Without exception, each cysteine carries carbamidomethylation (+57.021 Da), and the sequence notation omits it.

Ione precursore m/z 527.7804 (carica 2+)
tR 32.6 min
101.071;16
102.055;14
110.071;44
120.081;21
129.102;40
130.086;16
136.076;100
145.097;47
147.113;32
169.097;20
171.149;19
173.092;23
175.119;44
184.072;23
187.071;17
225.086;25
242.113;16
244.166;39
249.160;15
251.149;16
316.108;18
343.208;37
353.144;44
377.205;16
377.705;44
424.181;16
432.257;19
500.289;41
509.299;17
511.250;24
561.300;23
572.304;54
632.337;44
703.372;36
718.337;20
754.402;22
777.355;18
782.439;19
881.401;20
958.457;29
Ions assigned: 129.102: y1-H2O | 130.086: y1-NH3 | 147.113: y1 | 184.072: b3-H2O | 572.304: y6 | 782.439: y8
Candidates, best first:
* GSGAPLPPSGSK 0.90
Modifications: none; Molecular formula: C45H75N13O16; Calculated monoisotopic mass: 1053.5455 Da; Precursor mass error: +0.7 ppm; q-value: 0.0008; Taxon: Homo sapiens; Residues the ladder does not order: G1-A4, P5-L6, P7-S11

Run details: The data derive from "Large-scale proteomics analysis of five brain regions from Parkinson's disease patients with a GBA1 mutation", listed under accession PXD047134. This one is from Homo sapiens. Sample conditions: material: brain tissue; clinical group: idiopathic Parkinson's disease. Cleavage enzyme: trypsin. The spectra come from Q Exactive HF, and fragmentation was by HCD.